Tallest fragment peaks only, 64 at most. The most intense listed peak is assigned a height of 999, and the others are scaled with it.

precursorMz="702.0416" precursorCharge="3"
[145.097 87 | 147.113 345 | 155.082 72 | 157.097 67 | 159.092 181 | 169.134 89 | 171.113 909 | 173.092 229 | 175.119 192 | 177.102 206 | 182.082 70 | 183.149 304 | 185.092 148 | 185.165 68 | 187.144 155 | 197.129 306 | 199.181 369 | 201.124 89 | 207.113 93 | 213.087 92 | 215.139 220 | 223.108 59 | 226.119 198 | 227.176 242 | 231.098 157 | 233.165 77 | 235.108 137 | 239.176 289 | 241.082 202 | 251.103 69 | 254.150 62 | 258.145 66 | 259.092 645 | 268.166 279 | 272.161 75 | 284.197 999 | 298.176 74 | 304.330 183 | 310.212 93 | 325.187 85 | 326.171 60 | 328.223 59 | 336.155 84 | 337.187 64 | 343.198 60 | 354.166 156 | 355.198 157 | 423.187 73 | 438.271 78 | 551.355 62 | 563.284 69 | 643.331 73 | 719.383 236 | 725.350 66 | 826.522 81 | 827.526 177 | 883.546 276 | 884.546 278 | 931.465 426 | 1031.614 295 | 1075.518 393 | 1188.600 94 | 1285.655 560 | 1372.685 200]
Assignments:
| m/z | ion |
|---|---|
| 147.113 | y1 |
| 563.284 | y5 |
| 719.383 | y6 |
| 931.465 | y8 |
| 1075.518 | y10 |
| 1188.600 | y11 |
| 1285.655 | y12 |
| 643.331 | y12 2+ |
| 1372.685 | y13 |
| 171.113 | b2 |
| 284.197 | b3 |
| 551.355 | b6-H2O |
| 258.145 | LGS internal |
| 268.166 | PLG internal |
| 298.176 | SPL internal |
| 310.212 | LLT-H2O internal |
| 328.223 | LLT internal |
| 336.155 | TAY internal |
| 355.198 | SPLG internal |
| 423.187 | TAYS internal |
Sequences that fit: {"GILLTAYSPLGSPDRPFGDK": "99%"}
Mods: none; Precursor mass error: +1.4 ppm; Intensity explained: 42%; Observed mass: 2103.103 Da

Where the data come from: Peptides were generated by digestion with trypsin. Mass spectrometer used: Q Exactive.